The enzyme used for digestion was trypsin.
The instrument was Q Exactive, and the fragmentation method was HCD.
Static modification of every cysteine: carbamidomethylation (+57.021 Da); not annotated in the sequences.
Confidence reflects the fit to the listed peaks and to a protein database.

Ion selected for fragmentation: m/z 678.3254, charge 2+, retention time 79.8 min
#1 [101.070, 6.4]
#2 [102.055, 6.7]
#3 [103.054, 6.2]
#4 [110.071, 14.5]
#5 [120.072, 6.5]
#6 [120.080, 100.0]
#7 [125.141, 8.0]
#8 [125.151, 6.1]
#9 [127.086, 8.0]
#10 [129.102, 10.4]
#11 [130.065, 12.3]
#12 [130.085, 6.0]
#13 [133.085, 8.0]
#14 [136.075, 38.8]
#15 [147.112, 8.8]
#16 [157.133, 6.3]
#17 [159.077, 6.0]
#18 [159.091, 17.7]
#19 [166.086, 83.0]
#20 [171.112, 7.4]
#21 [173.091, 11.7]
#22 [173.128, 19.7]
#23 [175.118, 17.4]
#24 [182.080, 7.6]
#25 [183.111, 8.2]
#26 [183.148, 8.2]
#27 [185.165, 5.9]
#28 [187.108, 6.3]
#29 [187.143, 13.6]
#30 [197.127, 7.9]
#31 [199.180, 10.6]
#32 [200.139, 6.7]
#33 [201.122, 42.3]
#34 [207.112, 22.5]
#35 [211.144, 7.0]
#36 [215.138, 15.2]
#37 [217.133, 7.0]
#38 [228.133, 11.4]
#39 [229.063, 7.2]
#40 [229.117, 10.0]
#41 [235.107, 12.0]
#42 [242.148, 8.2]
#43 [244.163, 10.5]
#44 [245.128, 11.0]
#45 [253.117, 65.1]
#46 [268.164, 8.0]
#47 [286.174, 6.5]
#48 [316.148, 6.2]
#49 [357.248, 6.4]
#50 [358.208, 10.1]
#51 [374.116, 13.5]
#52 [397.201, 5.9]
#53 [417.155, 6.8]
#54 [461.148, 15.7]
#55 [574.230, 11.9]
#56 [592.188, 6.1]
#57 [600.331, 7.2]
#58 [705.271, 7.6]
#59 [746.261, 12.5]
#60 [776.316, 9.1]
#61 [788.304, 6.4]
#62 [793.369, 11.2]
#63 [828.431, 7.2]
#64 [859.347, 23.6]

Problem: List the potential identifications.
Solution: LSDEEMATILSF
Confidence in the match: 0.99

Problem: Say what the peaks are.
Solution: 120.080 [imm F] | 166.086 [y1] | 253.117 [y2] | 201.122 [b2] | 859.347 [b8-H2O] | 173.128 [a2] | 461.148 [internal-SDEE] | 215.138 [internal-TI] | 187.143 [internal-TI-CO] | 374.116 [internal-DEE] | 235.107 [y2-H2O] | 574.230 [b5] | 173.091 [internal-AT] | 776.316 [b7] | 183.111 [b2-H2O] | 268.164 [internal-ATI-H2O] | 197.127 [internal-TI-H2O] | 705.271 [b6] | 102.055 [imm E] | 286.174 [internal-ATI] | 316.148 [b3]

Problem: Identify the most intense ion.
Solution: m/z 120.080 represents imm F, namely the immonium ion of phenylalanine.